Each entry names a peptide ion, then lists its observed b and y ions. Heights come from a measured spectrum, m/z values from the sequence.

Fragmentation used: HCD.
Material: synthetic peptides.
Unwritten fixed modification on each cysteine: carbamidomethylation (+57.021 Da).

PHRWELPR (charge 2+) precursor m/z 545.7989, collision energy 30
175.119,100 <y1>
235.119,54 <b2>
272.172,27 <y2>
385.256,80 <y3>
391.220,28 <b3>
410.217,11 <b6^2>
428.743,30 <y6^2>
497.272,40 <y7^2>
700.378,71 <y5>
706.342,77 <b5>
819.426,56 <b6>
856.479,14 <y6>
916.479,12 <b7>

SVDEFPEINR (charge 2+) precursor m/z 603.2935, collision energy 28
175.119,2 <y1>
187.108,21 <b2>
289.162,5 <y2>
302.135,15 <b3>
314.674,5 <y5^2>
388.208,5 <y6^2>
402.246,4 <y3>
431.177,14 <b4>
531.289,4 <y4>
578.246,4 <b5>
628.341,100 <y5>
775.410,31 <y6>
904.452,14 <y7>
1019.479,58 <y8>

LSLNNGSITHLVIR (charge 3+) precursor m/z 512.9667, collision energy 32
175.119,36 <y1>
201.123,66 <b2>
288.203,25 <y2>
319.211,14 <y5^2>
369.735,22 <y6^2>
387.271,37 <y3>
426.277,9 <y7^2>
469.793,14 <y8^2>
498.303,39 <y9^2>
500.355,41 <y4>
555.325,58 <y10^2>
612.346,100 <y11^2>
637.414,52 <y5>
668.888,53 <y12^2>
712.404,55 <y13^2>
738.462,95 <y6>
851.546,39 <y7>
938.578,30 <y8>
995.600,50 <y9>
1109.643,23 <y10>
1223.686,10 <y11>

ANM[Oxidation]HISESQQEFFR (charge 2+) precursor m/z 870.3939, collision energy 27
175.119,8 <y1>
322.187,4 <y2>
333.123,8 <b3>
469.256,8 <y3>
470.182,25 <b4>
583.266,38 <b5>
598.298,4 <y4>
704.336,29 <y11^2>
726.357,8 <y5>
777.854,17 <y12^2>
799.340,8 <b7>
834.875,8 <y13^2>
854.416,8 <y6>
941.448,21 <y7>
1070.490,12 <y8>
1157.522,100 <y9>
1270.606,33 <y10>
1407.665,12 <y11>

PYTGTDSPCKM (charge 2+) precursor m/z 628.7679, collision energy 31
150.058,7 <y1>
261.123,70 <b2>
278.153,25 <y2>
362.171,21 <b3>
419.193,4 <b4>
438.184,7 <y3>
520.240,3 <b5>
535.237,44 <y4>
580.242,4 <y10^2>
622.269,33 <y5>
635.267,15 <b6>
722.299,11 <b7>
737.296,8 <y6>
819.352,2 <b8>
838.343,10 <y7>
895.365,35 <y8>
979.383,12 <b9>
996.412,100 <y9>
1107.478,2 <b10>
1159.476,33 <y10>

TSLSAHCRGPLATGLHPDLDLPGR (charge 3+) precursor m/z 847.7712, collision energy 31
175.119,18 <y1>
189.087,6 <b2>
329.193,16 <y3>
441.738,6 <y8^2>
442.277,54 <y4>
510.267,14 <y9^2>
557.304,4 <y5>
590.798,4 <b11^2>
597.299,4 <b6>
626.317,8 <b12^2>
645.844,4 <y12^2>
670.388,22 <y6>
676.841,4 <b13^2>
705.351,20 <b14^2>
761.893,22 <b15^2>
785.415,12 <y7>
830.423,32 <b16^2>
882.468,100 <y8>
913.431,6 <b8>
936.463,6 <b18^2>
973.007,6 <y18^2>
993.005,4 <b19^2>
1019.527,16 <y9>
1041.537,10 <y19^2>
1050.518,18 <b20^2>
1077.055,6 <y20^2>
1120.571,8 <y21^2>
1189.632,4 <y11>
1409.695,4 <b14>
1522.779,20 <b15>

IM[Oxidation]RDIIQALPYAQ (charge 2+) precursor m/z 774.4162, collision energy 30
147.076,29 <y1>
218.114,34 <y2>
261.127,42 <b2>
381.177,7 <y3>
443.744,9 <b7^2>
478.230,100 <y4>
479.263,31 <b8^2>
532.255,3 <b4>
535.805,10 <b9^2>
584.331,5 <b10^2>
591.314,8 <y5>
644.356,3 <y11^2>
645.339,6 <b5>
758.423,8 <b6>
886.482,9 <b7>
957.519,28 <b8>
1070.603,98 <b9>
1287.706,2 <y11>
1330.719,6 <b11>
1401.756,4 <b12>

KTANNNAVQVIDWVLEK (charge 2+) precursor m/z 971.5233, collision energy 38
147.113,62 <y1>
230.150,9 <b2>
276.155,63 <y2>
301.187,11 <b3>
389.239,100 <y3>
407.214,10 <b8^2>
471.244,30 <b9^2>
488.308,39 <y4>
520.778,25 <b10^2>
529.273,12 <b5>
577.320,2 <b11^2>
634.833,5 <b12^2>
643.316,17 <b6>
674.387,49 <y5>
714.353,33 <b7>
727.873,12 <b13^2>
789.414,25 <y6>
813.421,53 <b8>
902.498,22 <y7>
941.480,54 <b9>
1001.567,14 <y8>
1040.548,38 <b10>
1129.625,14 <y9>
1153.632,11 <b11>
1228.694,11 <y10>
1268.659,60 <b12>
1299.731,5 <y11>
1413.774,2 <y12>
1454.739,4 <b13>

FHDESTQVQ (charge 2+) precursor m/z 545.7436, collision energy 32
147.076,100 <y1>
246.145,31 <y2>
285.135,23 <b2>
400.162,13 <b3>
529.204,15 <b4>
616.236,14 <b5>
717.284,16 <b6>
845.342,42 <b7>
944.411,13 <b8>

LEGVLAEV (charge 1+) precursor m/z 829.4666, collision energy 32
243.134,68 <b2>
247.129,17 <y2>
300.155,100 <b3>
318.166,10 <y3>
399.224,85 <b4>
431.250,13 <y4>
512.308,15 <b5>
583.345,16 <b6>
587.340,1 <y6>
712.388,9 <b7>